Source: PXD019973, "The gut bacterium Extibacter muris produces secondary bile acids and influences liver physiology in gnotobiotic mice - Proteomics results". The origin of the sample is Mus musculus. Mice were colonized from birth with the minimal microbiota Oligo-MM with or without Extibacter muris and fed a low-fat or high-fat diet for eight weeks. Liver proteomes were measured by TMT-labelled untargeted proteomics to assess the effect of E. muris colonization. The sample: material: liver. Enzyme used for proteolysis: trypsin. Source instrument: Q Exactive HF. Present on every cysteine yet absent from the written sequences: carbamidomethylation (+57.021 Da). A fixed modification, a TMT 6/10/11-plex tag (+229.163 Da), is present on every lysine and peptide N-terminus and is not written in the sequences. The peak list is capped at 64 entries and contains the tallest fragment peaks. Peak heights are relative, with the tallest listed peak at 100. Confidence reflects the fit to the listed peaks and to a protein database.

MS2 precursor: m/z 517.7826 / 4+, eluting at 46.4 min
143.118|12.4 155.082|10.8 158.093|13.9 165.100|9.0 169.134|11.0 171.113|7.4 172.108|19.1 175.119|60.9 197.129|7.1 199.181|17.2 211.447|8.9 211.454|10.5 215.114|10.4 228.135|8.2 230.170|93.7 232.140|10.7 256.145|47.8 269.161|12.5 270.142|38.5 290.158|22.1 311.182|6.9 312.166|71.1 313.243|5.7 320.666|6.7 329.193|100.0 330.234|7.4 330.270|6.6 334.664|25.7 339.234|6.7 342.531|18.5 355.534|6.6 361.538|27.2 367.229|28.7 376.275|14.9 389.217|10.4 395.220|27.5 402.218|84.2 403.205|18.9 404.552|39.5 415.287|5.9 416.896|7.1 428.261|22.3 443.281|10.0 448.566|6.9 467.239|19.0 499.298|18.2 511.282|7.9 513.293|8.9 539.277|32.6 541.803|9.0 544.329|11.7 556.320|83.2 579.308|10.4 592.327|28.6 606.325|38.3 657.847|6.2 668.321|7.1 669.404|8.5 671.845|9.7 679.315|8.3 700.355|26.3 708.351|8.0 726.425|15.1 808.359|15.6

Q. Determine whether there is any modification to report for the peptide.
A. Nope.

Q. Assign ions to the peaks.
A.
175.119,y1 +R
232.140,y2 +G
329.193,y3 +P
165.100,y3(2+)
428.261,y4 +V
499.298,y5 +A
556.320,y6 +G
669.404,y7 +L
726.425,y8 +G
402.218,b2 +GD
539.277,b3 +H
270.142,b3(2+)
668.321,b4 +E
334.664,b4(2+)
513.293,b5(2+) +K
342.531,b5(3+)
541.803,b6(2+) +G
361.538,b6(3+)
606.325,b7(2+) +E
404.552,b7(3+)
671.845,b8(2+) +M
700.355,b9(2+) +G
467.239,b9(3+)
158.093,y1-17
215.114,y2-17
311.182,y3-18
312.166,y3-17
511.282,a3
143.118,int GL-28
155.082,int PG
169.134,int VP-28
171.113,int GL
197.129,int VP
228.135,int GLG
415.287,int KG
544.329,int EKG
230.170,tag ion

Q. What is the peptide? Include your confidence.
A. GDHEKGEMGLGAVPGR (0.99)

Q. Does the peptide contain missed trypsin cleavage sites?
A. Missed cleavages: 1; C-terminal to K5.

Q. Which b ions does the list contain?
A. b2, b3, b4, b5, b6, b7, b8 and b9.

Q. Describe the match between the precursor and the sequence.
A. The calculated m/z is 517.7807, so the error is +3.7 ppm.

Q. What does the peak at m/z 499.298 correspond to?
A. Ion y5 is the peak at m/z 499.298: the last 5 residues (AVPGR), charge 1+.